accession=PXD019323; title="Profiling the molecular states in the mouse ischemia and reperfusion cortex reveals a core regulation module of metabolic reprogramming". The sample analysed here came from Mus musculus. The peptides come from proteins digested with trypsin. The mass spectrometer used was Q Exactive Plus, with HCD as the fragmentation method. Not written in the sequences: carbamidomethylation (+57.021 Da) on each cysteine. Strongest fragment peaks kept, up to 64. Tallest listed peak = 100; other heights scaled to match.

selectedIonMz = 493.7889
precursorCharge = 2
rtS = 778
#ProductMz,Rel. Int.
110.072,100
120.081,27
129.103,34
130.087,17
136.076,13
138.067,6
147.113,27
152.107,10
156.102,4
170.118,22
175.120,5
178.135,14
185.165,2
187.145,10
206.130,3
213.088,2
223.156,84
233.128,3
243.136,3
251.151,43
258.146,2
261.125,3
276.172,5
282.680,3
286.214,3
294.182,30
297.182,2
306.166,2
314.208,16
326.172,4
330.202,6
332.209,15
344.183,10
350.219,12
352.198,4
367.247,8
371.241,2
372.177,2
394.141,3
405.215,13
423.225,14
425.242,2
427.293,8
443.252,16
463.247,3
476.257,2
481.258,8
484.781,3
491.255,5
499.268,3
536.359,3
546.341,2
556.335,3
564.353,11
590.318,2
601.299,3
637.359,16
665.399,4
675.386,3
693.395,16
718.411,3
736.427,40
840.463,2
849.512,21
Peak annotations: 110.072: immonium H, 120.081: immonium F, 129.103: y1-H2O, 130.087: y1-NH3, 147.113: y1, 223.156: a2, 251.151: b2, 276.172: y2-H2O, 282.680: b4++, 286.214: VK(hib)-CO internal, 294.182: y2, 314.208: VK(hib) internal, 326.172: K(hib)E-H2O internal, 332.209: b3-H2O, 344.183: K(hib)E internal, 350.219: b3, 405.215: y3-H2O, 423.225: y3, 425.242: VK(hib)E-H2O internal, 427.293: IVK(hib) internal, 443.252: VK(hib)E internal, 484.781: precursor-H2O++, 491.255: K(hib)EF internal, 536.359: a4, 546.341: b4-H2O, 556.335: IVK(hib)E internal, 564.353: b4, 590.318: VK(hib)EF internal, 637.359: y4, 665.399: a5, 675.386: b5-H2O, 693.395: b5, 718.411: y5-H2O, 736.427: y5, 840.463: b6, 849.512: y6
Putative peptide: HIVK(hib)EFK (highly likely, 90%)
Modified residues: hydroxyisobutyrylation on K4
Formula: C47H75N11O12
Precursor error: +3.6 ppm
Share of listed intensity explained: 80%
Bonds covered: 6 of 6
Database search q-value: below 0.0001
Protein's organism: Mus musculus
Observed mass: 985.563 Da
Residues the ladder does not order: none